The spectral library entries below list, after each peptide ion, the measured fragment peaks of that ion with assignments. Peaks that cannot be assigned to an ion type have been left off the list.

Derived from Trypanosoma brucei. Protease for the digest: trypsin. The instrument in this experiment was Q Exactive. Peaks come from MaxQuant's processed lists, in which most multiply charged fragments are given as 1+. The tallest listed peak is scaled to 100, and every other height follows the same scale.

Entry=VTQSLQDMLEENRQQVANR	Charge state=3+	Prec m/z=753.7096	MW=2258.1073
#peak_mz,relative abundance %,ion
101.071,15,imm Q
102.055,4,imm E
173.128,11,a2
175.118,10,y1
183.114,4,b2-H2O
201.123,12,b2
212.103,3,int(TQ-H2O)
216.098,2,int(QS)
230.113,8,int(TQ)
299.136,3,int(TQS-H2O)
311.172,4,b3-H2O
312.154,2,b3-NH3
317.145,2,int(TQS)
493.270,2,y8^2
622.313,4,y10^2
678.851,12,y11^2
744.372,23,y12^2
801.888,26,y13^2
1020.985,2,y17-H2O^2
1021.502,4,y17-NH3^2
1274.616,2,b11
1713.792,21,y14-NH3
1730.834,47,y14
1843.894,45,y15
1930.940,100,y16
2041.977,15,y17-NH3
2058.989,31,y17
2160.021,14,y18
Confidence in the match: 0.99